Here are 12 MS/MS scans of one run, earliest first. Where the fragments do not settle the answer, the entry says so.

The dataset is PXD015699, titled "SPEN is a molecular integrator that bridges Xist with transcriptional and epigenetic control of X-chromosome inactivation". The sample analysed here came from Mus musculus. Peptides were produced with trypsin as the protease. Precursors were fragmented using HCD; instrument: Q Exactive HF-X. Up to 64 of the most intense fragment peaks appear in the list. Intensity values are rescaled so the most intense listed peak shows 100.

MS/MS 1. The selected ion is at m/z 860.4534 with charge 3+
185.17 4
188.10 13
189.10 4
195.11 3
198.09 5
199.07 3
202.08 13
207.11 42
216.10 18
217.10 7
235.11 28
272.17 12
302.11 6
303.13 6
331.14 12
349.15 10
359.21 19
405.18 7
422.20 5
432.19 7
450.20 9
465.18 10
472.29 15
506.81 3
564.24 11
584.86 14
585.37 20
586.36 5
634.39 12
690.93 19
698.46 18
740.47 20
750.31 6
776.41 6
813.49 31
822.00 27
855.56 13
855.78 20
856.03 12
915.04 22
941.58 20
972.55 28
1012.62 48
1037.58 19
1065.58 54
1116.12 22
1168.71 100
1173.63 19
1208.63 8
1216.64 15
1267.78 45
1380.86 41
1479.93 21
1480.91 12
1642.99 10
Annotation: y2 = 272.17 | y3 = 359.21 | y4 = 472.29 | y6 = 698.46 | y7 = 813.49 | y8 = 941.58 | y9 = 1012.62 | y9 2+ = 506.81 | y11 = 1168.71 | y11 2+ = 584.86 | y12 = 1267.78 | y12 2+ = 634.39 | y13 = 1380.86 | y13 2+ = 690.93 | y14 = 1479.93 | y14 2+ = 740.47 | y15 = 1642.99 | y15 2+ = 822.00 | y16 2+ = 915.04 | y17 2+ = 972.55 | y19 2+ = 1065.58 | y20 2+ = 1116.12 | y22 2+ = 1216.64 | b2 = 235.11 | b3 = 349.15 | b4 = 450.20 | b2-H2O = 217.10 | b3-H2O = 331.14 | b4-H2O = 432.19 | a2 = 207.11 | a4 = 422.20 | internal NT-CO = 188.10 | internal NT-H2O = 198.09 | internal SN = 202.08 | internal NT = 216.10 | internal DW = 302.11 | internal SNT = 303.13 | internal DWY = 465.18 | internal DWYV = 564.24
Candidate peptides:
* FSNTGEDWYVLVGVAKDLILSPR, probability 0.99

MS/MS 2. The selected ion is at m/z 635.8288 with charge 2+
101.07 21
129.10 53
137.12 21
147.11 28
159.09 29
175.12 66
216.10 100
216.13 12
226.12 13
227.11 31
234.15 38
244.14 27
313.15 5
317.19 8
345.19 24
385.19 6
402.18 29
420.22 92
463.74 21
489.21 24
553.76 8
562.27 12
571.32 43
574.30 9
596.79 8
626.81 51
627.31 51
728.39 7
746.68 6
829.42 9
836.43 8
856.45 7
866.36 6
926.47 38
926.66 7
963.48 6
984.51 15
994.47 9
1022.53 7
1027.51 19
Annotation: y1 = 175.12 | y5 = 574.30 | y8 = 829.42 | y9 = 926.47 | y9 2+ = 463.74 | y10 = 1027.51 | b2 = 244.14 | b3 = 345.19 | b2-NH3 = 227.11 | a3 = 317.19 | precursor-NH3 2+ = 627.31 | Imm-Q = 101.07
Candidate peptides:
* SRTPPSAPSQSR, probability 0.90

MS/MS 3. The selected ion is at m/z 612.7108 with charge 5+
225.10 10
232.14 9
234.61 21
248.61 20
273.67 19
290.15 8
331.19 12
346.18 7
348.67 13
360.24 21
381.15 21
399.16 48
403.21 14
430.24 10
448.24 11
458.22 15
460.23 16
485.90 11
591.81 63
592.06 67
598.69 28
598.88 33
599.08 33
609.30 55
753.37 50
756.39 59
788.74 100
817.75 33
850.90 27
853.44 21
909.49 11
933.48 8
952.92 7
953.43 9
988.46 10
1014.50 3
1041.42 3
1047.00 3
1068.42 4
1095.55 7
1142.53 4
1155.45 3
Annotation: y13 2+ = 753.37 | y16 2+ = 909.49 | y21 3+ = 756.39 | y22 3+ = 788.74 | y23 3+ = 817.75 | b2 = 225.10 | b4 = 399.16 | b5 2+ = 248.61 | b6 = 609.30 | b7 2+ = 348.67 | b4-H2O = 381.15
Candidate peptides:
* HSSSPLSPGGPTHLAKPTATSSSERERER, probability 0.90

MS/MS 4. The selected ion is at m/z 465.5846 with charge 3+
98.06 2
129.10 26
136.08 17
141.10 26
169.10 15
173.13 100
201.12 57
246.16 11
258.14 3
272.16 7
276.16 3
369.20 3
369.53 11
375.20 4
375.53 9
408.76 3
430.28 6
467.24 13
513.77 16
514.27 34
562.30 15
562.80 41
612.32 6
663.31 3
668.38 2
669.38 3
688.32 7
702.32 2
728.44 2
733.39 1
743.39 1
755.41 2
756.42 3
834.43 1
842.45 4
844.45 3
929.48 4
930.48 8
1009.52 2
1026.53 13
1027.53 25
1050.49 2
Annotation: y2 = 246.16 | y4 = 430.28 | y6 = 668.38 | y7 = 755.41 | y8 = 842.45 | y9 = 929.48 | y10 = 1026.53 | y10 2+ = 513.77 | y11 2+ = 562.30 | y11 3+ = 375.20 | b2 = 201.12 | b3 = 272.16 | y10-NH3 = 1009.52 | a2 = 173.13 | internal AP-CO = 141.10 | internal AP = 169.10
Candidate peptides:
* SLAPPSSSHTAIAR, probability 0.99

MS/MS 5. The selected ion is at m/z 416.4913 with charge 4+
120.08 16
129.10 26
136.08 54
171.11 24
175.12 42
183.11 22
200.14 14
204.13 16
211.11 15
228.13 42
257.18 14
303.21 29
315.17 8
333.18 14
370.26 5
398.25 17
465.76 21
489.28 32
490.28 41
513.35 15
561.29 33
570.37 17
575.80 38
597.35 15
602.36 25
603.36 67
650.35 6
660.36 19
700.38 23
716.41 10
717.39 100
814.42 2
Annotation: y1 = 175.12 | y2 = 303.21 | y4 = 513.35 | y4 2+ = 257.18 | y5 = 570.37 | b7 2+ = 465.76 | b9 2+ = 575.80 | y3-NH3 2+ = 200.14 | y6-NH3 = 716.41 | b6-NH3 = 814.42 | Imm-F = 120.08 | Imm-Y = 136.08
Candidate peptides:
* LRREFEVYGPIKR, probability 0.90

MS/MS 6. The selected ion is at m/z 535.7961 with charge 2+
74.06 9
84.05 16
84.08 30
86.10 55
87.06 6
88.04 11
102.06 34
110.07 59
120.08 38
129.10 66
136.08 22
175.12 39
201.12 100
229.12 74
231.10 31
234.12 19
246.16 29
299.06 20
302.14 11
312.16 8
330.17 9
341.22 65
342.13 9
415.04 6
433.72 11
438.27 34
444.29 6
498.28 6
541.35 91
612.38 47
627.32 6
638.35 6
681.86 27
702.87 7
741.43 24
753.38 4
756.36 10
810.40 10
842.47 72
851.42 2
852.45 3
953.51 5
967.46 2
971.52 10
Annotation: y1 = 175.12 | y4 = 444.29 | y5 = 541.35 | y6 = 612.38 | y7 = 741.43 | y8 = 842.47 | y9 = 971.52 | b2 = 229.12 | b3 = 330.17 | y9-H2O = 953.51 | b3-H2O = 312.16 | a2 = 201.12 | internal ET = 231.10 | internal TEA = 302.14 | Imm-T = 74.06 | Imm-E-H2O = 84.05 | Imm-L/I = 86.10 | Imm-E = 102.06
Candidate peptides:
* VETEAPGLVR, probability 0.99

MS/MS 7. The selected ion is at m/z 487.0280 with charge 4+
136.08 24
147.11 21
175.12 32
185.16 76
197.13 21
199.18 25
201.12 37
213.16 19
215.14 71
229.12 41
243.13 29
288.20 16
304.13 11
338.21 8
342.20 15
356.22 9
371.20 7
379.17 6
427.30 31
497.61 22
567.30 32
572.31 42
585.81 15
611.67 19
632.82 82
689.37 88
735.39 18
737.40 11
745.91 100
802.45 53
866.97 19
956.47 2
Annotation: y1 = 175.12 | y9 2+ = 567.30 | y10 2+ = 632.82 | y11 2+ = 689.37 | y12 2+ = 745.91 | y12 3+ = 497.61 | y13 2+ = 802.45 | y14 2+ = 866.97 | b2 = 213.16 | b3 = 342.20 | y12-NH3 2+ = 737.40 | a2 = 185.16 | internal VE-CO = 201.12 | internal EI-CO = 215.14 | internal VE = 229.12 | internal EI = 243.13 | internal EIL-H2O = 338.21 | internal EIL = 356.22
Candidate peptides:
* IVEILLMKDRETNKSR, probability 0.90

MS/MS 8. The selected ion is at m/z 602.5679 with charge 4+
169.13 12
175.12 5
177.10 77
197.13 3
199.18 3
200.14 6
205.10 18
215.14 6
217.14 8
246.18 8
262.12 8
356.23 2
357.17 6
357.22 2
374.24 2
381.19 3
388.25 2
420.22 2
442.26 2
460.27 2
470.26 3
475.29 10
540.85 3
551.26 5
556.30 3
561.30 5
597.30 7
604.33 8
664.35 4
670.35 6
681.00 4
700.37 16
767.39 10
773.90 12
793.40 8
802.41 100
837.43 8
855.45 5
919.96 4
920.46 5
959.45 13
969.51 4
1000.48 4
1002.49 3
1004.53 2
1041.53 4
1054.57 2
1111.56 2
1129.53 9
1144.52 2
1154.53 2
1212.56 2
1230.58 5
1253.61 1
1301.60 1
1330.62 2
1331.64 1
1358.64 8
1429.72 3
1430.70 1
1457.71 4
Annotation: y4 = 561.30 | y8 = 1054.57 | y9 = 1111.56 | y9 2+ = 556.30 | y11 2+ = 670.35 | y14 2+ = 855.45 | y15 2+ = 919.96 | y16 2+ = 969.51 | b3 = 357.17 | b4 = 470.26 | b14 2+ = 802.41 | y10-NH3 2+ = 604.33 | b14-H2O 2+ = 793.40 | a2 = 215.14 | a4 = 442.26 | internal LKD = 357.22 | y15 2+ isotope = 920.46
Candidate peptides:
* LENIVELEQDLGHLKDEREK, probability 0.90

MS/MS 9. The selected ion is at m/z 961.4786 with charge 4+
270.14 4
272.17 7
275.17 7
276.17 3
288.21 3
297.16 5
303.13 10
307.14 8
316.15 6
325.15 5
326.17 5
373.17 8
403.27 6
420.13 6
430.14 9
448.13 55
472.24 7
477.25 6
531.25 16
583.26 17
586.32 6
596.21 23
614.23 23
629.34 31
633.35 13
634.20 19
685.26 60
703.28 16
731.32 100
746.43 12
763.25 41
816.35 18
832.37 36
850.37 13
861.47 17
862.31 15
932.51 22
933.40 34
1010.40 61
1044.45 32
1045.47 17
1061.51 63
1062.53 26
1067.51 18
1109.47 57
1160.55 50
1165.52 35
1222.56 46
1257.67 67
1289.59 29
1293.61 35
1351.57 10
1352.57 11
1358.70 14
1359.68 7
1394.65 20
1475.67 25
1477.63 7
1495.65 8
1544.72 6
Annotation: y2 = 275.17 | y3 = 403.27 | y5 = 633.35 | y6 = 746.43 | y7 = 861.47 | y8 = 932.51 | y11 = 1257.67 | y11 2+ = 629.34 | y12 = 1358.70 | y20 2+ = 1160.55 | b3 = 316.15 | b23 2+ = 1293.61 | b19-H2O 2+ = 1061.51 | internal SNT = 303.13 | internal PVE = 326.17
Candidate peptides:
* DISNTLIMLADKHAKETEEESETPVEADLTEKQK, probability 0.90

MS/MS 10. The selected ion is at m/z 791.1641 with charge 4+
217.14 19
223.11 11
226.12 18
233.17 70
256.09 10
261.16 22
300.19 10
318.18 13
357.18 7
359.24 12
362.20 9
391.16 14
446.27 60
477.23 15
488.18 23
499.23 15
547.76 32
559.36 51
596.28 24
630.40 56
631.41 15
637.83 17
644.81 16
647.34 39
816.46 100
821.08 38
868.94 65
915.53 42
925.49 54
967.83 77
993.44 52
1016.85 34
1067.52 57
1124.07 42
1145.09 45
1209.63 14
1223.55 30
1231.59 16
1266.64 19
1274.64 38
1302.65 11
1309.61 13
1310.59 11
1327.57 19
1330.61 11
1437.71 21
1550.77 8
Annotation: y3 = 359.24 | y4 = 446.27 | y5 = 559.36 | y6 = 630.40 | y8 = 816.46 | y9 = 915.53 | y22 2+ = 1145.09 | y28 3+ = 967.83 | y29 3+ = 1016.85 | b2 = 261.16 | b3 = 318.18 | b20 2+ = 1067.52 | b21 2+ = 1124.07 | b23 3+ = 821.08 | a2 = 233.17 | internal VDAA = 357.18
Candidate peptides:
* IFGANKNKPEDYQGGRTGEAIVDAALSALR, probability 0.90

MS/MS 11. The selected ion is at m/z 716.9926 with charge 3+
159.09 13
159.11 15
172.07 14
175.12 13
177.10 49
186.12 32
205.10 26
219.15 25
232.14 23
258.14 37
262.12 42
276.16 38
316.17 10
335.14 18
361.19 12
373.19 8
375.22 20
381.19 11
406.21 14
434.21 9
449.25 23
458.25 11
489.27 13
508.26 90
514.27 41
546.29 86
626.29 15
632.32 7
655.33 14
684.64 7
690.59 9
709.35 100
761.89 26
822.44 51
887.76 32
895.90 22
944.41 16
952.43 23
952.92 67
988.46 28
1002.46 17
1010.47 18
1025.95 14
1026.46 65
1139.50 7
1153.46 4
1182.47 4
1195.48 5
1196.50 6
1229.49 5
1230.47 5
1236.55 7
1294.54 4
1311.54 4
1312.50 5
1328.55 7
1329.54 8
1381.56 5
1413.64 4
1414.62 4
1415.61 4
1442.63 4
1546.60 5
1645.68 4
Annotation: y1 = 175.12 | y5 = 626.29 | y16 2+ = 952.92 | b3 = 373.19 | b8 = 944.41 | b16 2+ = 952.43 | Imm-W = 159.09
Candidate peptides:
* IMQVNGWDMTM(ox)VTHDQAR, probability 0.60
* IMQVNGWDM(ox)TMVTHDQAR, probability 0.30
The peaks do not settle the modification site.

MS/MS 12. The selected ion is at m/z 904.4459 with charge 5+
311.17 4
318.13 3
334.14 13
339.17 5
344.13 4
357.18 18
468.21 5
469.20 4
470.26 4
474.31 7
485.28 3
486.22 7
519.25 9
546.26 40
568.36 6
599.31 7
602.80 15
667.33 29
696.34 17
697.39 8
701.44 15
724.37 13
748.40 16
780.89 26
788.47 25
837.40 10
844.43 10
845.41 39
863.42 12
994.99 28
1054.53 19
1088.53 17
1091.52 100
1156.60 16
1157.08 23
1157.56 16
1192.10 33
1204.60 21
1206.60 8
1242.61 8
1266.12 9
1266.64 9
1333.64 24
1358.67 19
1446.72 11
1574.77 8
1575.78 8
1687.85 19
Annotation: y4 = 519.25 | y6 = 748.40 | y7 = 863.42 | y9 = 1091.52 | y9 2+ = 546.26 | y10 = 1204.60 | y10 2+ = 602.80 | y11 = 1333.64 | y11 2+ = 667.33 | y13 2+ = 780.89 | y14 2+ = 845.41 | y17 2+ = 994.99 | b4 = 474.31 | b7 = 701.44 | b8 = 788.47 | b14 = 1446.72 | b15 = 1574.77 | b16 = 1687.85 | b16 2+ = 844.43 | b19 2+ = 1054.53 | b22 2+ = 1192.10 | b25 2+ = 1358.67 | internal TSE = 318.13 | internal FGE = 334.14 | internal IEN-H2O = 339.17 | internal PMD = 344.13 | internal IEN = 357.18 | internal IENI = 470.26 | internal EIEN = 486.22 | b15 isotope = 1575.78
Candidate peptides:
* KVFVGGLSPDTSEEQIKEYFGAFGEIENIELPMDTKTNER, probability 0.90